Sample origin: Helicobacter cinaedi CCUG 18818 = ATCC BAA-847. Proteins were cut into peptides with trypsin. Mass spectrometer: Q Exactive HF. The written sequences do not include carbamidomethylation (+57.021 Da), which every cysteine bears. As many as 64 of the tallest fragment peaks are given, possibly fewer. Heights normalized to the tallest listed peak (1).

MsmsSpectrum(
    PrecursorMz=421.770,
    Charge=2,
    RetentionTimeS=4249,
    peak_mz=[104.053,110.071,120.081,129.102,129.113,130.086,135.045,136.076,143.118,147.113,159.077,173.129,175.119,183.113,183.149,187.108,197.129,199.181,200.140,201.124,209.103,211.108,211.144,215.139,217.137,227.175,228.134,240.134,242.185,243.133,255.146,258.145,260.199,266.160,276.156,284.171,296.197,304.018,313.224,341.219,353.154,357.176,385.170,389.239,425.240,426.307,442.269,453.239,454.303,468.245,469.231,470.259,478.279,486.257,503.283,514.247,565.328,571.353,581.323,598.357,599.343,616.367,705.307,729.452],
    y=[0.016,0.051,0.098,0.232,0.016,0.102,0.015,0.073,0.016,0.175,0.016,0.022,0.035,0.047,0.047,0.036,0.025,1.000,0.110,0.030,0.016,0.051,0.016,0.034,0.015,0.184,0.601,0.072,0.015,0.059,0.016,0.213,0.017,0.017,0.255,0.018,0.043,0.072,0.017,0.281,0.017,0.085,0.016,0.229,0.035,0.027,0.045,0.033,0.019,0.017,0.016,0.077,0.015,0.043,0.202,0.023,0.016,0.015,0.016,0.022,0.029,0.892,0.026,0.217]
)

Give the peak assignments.
147.113 y1 +K | 276.156 y2 +E | 389.239 y3 +I | 503.283 y4 +N | 616.367 y5 +L | 729.452 y6 +I | 227.175 b2 +LI | 454.303 b4 +LN | 129.102 y1-H2O | 130.086 y1-NH3 | 258.145 y2-H2O | 486.257 y4-NH3 | 598.357 y5-H2O | 599.343 y5-NH3 | 199.181 a2 | 426.307 a4 | 200.140 internal LN-CO | 215.139 internal IE-CO | 228.134 internal LN | 243.133 internal IE | 341.219 internal ILN | 357.176 internal NIE | 470.259 internal LNIE

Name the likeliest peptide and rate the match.
LILNIEK
Est. probability: 95%
Other candidates: none

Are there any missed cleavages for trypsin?
There are none.

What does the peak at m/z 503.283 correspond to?
The signal at m/z 503.283 is annotated y4: the last 4 residues (NIEK), charge 1+.

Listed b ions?
b2 and b4.